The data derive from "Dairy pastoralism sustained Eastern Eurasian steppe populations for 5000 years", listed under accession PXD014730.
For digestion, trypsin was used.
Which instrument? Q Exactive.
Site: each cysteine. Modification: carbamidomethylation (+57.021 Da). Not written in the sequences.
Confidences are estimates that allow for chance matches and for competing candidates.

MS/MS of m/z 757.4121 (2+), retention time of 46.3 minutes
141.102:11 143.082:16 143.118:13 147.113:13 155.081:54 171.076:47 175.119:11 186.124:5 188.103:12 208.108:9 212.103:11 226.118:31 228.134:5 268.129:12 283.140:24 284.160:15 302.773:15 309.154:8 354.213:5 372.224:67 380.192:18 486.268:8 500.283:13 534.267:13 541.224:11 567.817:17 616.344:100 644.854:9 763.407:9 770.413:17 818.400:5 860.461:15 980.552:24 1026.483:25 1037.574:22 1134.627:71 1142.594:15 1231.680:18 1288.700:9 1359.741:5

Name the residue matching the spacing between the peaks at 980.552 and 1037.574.
The two peaks differ by 57.022; this matches glycine (G), residue mass 57.021.

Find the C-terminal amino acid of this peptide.
Lysine, written K.

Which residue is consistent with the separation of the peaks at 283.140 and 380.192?
The distance between the peaks is 97.052, which fits the residue mass of proline (P), 97.053.

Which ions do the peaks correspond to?
y1 +K 147.11
y4 +PGA 372.22
y6 +GA 500.28
y9 +GNV 770.41
y11 +PI 980.55
y12 +G 1037.57
y13 +P 1134.63
y13^2 567.82
y14 +P 1231.68
y14^2 616.34
y15 +G 1288.70
y15^2 644.85
y16 +A 1359.74
b2 +GP 155.08
b3 +A 226.12
b4 +G 283.14
b5 +P 380.19
b7 +PG 534.27
b14 1142.59
y4-18 354.21
b3-18 208.11
int. VGA 228.13
int. GPPG 309.15

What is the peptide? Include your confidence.
GPAGPPGPIGNVGAPGAK
Chance of being right: 0.99

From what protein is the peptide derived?
Collagen alpha-1(I) chain (COL1A1, P02452), residues 845 to 862.

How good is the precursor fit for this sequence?
The theoretical m/z is 757.4097, which gives an error of +3.1 ppm.

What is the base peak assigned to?
The ion y14^2 gives the peak at m/z 616.344; it corresponds to the last 14 residues (PPGPIGNVGAPGAK), charge 2+.

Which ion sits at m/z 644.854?
The identity of the m/z 644.854 peak is y15^2: the last 15 residues (GPPGPIGNVGAPGAK), charge 2+.